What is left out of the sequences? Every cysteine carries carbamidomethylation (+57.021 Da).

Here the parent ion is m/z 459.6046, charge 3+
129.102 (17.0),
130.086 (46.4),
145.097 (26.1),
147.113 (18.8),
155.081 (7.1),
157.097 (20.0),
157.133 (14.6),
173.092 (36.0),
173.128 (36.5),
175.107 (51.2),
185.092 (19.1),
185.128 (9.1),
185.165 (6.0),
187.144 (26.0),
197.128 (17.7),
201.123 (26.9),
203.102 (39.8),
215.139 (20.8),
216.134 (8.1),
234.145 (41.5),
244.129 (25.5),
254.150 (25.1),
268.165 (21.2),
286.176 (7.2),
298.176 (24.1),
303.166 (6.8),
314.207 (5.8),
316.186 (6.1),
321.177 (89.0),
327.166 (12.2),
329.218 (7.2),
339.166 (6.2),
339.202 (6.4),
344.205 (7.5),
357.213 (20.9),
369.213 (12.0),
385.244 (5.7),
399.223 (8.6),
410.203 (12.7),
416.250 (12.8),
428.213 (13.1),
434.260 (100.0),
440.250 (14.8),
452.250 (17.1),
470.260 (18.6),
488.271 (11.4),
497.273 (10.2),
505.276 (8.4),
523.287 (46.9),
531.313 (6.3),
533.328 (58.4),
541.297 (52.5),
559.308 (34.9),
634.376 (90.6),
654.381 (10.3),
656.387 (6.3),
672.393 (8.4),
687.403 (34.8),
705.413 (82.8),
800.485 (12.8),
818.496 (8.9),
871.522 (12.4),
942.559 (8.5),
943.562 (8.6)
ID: TTLTAAIATVLSSK [near certain, 99%]
Precursor error: -0.2 ppm | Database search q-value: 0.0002 | Observed mass: 1375.792 Da
Interpreted peaks:
y1: 147.113
y2: 234.145
y3: 321.177
y4: 434.260
y5: 533.328
y6: 634.376
y7: 705.413
y8: 818.496
y11++: 531.313
b2: 203.102
b3: 316.186
b5: 488.271
b6: 559.308
b7: 672.393
y1-H2O: 129.102
y1-NH3: 130.086
y2-H2O: 216.134
y3-H2O: 303.166
y4-H2O: 416.250
y7-H2O: 687.403
y7-H2O++: 344.205
y8-H2O: 800.485
y9-H2O: 871.522
y10-H2O: 942.559
b2-H2O: 185.092
b3-H2O: 298.176
b4-H2O: 399.223
b5-H2O: 470.260
b6-H2O: 541.297
b7-H2O: 654.381
a2: 175.107
int TA-CO: 145.097
int TA-H2O: 155.081
int AI-CO: 157.133
int TA: 173.092
int TV-CO: 173.128
int AI: 185.128
int TL-CO: 187.144
int TL-H2O: 197.128
int TV: 201.123
int TL: 215.139
int TAA: 244.129
int LTA-H2O: 268.165
int LTA: 286.176
int TVL: 314.207
int LTAA: 357.213
int IATV: 385.244
y10-H2O iso1: 943.562

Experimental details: The protease used was trypsin. Instrument and fragmentation method: Orbitrap Fusion, HCD.